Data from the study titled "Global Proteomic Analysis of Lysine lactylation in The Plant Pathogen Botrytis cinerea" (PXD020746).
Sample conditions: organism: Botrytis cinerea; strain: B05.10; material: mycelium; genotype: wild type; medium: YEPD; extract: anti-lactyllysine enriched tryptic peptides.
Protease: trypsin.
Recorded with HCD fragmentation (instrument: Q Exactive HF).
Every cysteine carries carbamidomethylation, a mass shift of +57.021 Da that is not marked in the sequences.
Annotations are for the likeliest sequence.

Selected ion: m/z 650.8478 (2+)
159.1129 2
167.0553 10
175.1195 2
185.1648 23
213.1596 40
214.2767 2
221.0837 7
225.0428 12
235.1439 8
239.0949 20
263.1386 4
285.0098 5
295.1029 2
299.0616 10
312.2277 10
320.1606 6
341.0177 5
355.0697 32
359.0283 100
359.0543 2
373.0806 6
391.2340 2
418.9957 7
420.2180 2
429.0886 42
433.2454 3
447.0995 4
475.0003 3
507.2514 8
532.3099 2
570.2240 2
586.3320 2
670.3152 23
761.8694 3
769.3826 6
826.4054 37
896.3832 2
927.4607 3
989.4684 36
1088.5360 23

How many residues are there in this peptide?
Length: 12 residues.

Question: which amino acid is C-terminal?
That is arginine (R).

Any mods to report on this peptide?
Modifications to report: none.

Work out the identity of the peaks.
y1 175.1195
y4 420.2180
y5 507.2514
y6 670.3152
y7 769.3826
y8 826.4054
y9 989.4684
y10 1088.5360
b2 213.1596
b3 312.2277
b5 532.3099
a2 185.1648
int(VY-CO) 235.1439
int(VY) 263.1386
int(VYG) 320.1606

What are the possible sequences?
LVVYGVYSSSAR
Estimated confidence: confident, 99%

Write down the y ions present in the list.
y1, y4, y5, y6, y7, y8, y9 and y10.

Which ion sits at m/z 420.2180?
m/z 420.2180 is due to y4, that is, the last 4 residues (SSAR), charge 1+.